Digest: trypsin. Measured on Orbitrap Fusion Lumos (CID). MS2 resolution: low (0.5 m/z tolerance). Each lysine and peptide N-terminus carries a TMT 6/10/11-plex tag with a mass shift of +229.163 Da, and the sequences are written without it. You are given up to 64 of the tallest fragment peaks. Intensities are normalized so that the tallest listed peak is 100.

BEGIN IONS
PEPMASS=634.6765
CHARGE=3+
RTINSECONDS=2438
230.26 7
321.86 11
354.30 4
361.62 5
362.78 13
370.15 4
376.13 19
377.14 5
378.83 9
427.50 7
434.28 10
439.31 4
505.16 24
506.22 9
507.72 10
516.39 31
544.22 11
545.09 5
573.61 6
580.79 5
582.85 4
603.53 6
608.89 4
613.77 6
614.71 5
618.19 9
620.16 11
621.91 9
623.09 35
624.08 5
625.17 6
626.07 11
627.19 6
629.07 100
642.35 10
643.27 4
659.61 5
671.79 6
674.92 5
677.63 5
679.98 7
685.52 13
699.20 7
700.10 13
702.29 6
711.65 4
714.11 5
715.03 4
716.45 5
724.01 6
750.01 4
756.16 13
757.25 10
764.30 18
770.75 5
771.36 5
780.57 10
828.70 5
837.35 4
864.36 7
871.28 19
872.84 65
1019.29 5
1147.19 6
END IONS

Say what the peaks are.
mz,ion
321.86,y3++
376.13,y1
377.14,y1 iso1
378.83,y4++
505.16,y2
506.22,y2 iso1
507.72,y6-NH3++ or y6-H2O++
516.39,y6++
544.22,b3
545.09,b3 iso1
580.79,y7++
621.91,b9-H2O++
642.35,y3
643.27,y3 iso1
699.20,b10++
756.16,y4
764.30,b11++
780.57,y11++
871.28,b6

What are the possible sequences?
ISNPTEFQNHEK (very strong)

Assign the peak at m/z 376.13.
m/z 376.13 corresponds to y1, i.e. the last residue (K), charge 1+.

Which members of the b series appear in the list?
b3, b6, b10 and b11.

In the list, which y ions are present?
y1, y2, y3, y4, y6, y7 and y11.

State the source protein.
Nucleolar and spindle-associated protein 1 (NUSAP1, Q9BXS6), residues 110 to 121.